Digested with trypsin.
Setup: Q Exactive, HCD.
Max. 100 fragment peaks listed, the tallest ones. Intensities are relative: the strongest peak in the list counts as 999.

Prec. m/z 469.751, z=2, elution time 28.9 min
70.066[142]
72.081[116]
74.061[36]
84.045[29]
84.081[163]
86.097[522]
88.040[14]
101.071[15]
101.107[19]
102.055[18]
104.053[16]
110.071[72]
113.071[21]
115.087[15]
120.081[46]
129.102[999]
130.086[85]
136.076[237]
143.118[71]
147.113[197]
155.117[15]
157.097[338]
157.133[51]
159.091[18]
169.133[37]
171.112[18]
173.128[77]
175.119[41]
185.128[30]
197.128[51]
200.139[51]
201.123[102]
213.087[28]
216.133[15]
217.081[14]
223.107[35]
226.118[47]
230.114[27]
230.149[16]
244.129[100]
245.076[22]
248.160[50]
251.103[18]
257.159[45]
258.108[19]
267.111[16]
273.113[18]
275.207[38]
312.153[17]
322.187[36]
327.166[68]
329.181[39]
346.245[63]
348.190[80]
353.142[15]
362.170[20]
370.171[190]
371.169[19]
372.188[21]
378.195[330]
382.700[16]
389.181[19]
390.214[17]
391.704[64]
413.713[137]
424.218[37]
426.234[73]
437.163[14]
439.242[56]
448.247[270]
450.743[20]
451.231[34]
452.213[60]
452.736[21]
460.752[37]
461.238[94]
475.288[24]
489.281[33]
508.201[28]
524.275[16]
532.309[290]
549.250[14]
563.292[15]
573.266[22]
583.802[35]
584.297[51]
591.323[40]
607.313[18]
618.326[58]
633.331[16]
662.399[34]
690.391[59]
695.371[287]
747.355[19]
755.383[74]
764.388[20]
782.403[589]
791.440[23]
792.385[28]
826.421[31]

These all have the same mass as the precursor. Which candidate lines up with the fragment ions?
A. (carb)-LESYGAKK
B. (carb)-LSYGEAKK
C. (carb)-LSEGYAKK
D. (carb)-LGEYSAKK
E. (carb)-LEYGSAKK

Result: B, (carb)-LSYGEAKK. Matches (b and y ions) = 7 for A, 12 for B, 10 for C, 7 for D and 7 for E.

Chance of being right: 0.85
Peaks accounted for: [(147.113, "y1"), (275.207, "y2"), (346.245, "y3"), (475.288, "y4"), (532.309, "y5"), (695.371, "y6"), (348.190, "y6²⁺"), (782.403, "y7"), (391.704, "y7²⁺"), (157.097, "b1"), (244.129, "b2"), (792.385, "b7"), (130.086, "y1-NH3"), (764.388, "y7-H2O"), (382.700, "y7-H2O²⁺"), (226.118, "b2-H2O"), (389.181, "b3-H2O"), (129.102, "a1"), (216.133, "a2"), (461.238, "precursor-NH3²⁺"), (200.139, "int. AK"), (223.107, "int. SY-CO"), (251.103, "int. SY"), (258.108, "int. GEA"), (329.181, "int. EAK"), (437.163, "int. SYGE"), (84.045, "imm. E-H2O"), (84.081, "imm. K-NH3"), (86.097, "imm. L/I"), (101.107, "imm. K"), (102.055, "imm. E"), (136.076, "imm. Y")]